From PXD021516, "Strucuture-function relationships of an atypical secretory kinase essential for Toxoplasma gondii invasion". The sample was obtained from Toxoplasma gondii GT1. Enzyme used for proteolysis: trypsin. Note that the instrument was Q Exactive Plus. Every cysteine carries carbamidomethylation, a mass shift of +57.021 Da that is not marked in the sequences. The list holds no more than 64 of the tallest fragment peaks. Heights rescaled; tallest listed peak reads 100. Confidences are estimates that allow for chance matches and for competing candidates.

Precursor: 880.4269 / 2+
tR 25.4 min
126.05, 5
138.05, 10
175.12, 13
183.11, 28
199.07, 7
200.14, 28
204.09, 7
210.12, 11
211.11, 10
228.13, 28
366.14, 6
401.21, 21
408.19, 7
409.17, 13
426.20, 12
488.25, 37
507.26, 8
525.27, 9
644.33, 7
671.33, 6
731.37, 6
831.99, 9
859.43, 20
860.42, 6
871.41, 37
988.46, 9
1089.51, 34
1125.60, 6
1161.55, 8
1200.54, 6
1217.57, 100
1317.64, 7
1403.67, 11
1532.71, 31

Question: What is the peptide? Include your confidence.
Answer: QVESVGATEQSGVSPER (very high)

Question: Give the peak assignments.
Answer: y1+ 175.12, y3+ 401.21, y4+ 488.25, y6+ 644.33, y7+ 731.37, y8+ 859.43, y9+ 988.46, y10+ 1089.51, y12+ 1217.57, y14+ 1403.67, y15+ 1532.71, b2+ 228.13, b7+ 671.33, y12-NH3+ 1200.54, b2-H2O+ 210.12, b2-NH3+ 211.11, b4-H2O+ 426.20, b5-H2O+ 525.27, a2+ 200.14, precursor-H2O++ 871.41

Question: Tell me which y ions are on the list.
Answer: y1, y3, y4, y6, y7, y8, y9, y10, y12, y14 and y15.

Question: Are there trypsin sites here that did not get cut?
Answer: None present.